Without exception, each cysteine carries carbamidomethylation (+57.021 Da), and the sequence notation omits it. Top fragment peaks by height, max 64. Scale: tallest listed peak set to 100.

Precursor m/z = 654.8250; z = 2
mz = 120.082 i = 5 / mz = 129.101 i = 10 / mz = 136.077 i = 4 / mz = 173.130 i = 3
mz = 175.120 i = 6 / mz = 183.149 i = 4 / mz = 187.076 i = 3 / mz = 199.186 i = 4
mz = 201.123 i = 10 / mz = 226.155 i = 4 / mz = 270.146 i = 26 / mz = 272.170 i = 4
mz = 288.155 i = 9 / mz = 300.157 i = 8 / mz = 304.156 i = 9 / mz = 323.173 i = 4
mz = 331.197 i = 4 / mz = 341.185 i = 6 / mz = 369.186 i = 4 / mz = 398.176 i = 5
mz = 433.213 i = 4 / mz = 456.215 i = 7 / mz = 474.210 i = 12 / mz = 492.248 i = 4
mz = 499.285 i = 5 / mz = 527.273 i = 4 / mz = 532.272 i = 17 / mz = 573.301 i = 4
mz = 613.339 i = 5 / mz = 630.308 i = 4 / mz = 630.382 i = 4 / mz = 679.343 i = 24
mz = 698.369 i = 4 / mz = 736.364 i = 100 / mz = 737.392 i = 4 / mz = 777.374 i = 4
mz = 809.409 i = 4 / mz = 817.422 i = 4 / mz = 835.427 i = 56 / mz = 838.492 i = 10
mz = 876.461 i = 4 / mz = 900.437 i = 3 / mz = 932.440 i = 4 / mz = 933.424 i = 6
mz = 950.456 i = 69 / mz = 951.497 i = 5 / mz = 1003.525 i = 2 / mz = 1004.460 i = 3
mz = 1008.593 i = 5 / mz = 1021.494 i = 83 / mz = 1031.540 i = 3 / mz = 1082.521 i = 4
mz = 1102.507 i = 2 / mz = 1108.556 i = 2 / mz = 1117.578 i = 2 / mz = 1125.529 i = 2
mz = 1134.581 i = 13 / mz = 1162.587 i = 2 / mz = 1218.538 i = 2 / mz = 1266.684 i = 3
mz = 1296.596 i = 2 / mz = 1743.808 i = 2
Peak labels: 175.12 -> y_1 +R | 304.16 -> y_2 +E | 433.21 -> y_3 +E | 532.27 -> y_4 +V | 679.34 -> y_5 +F | 736.36 -> y_6 +G | 835.43 -> y_7 +V | 950.46 -> y_8 +D | 1021.49 -> y_9 +A | 1134.58 -> y_10 +L | 288.16 -> b_3 +SSL | 630.31 -> b_7 | 777.37 -> b_8 +F | 876.46 -> b_9 +V | 817.42 -> y_7-H2O | 932.44 -> y_8-H2O | 933.42 -> y_8-NH3 | 1004.46 -> y_9-NH3 | 270.15 -> b_3-H2O | 341.19 -> b_4-H2O | 456.22 -> b_5-H2O | 173.13 -> int(SL-CO) | 201.12 -> int(SL) | 300.16 -> int(LAD) | 120.08 -> F immonium
Peptide call: SSLADVGFVEER
Est. probability: 99%
Mods: none; Elemental formula: C56H89N15O21; Matched intensity: 77%; Bonds covered: 10 of 11; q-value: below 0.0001

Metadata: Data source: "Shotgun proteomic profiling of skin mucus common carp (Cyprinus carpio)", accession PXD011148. The material is from Cyprinus carpio. Recorded for this sample: material: skin mucus; treatment: Ichthyophthirius multifiliis exposure by cohabitation; time: 9 days post-exposure; group: exposed 9 days. Digestion protease: trypsin. The measurements were made on TripleTOF 5600.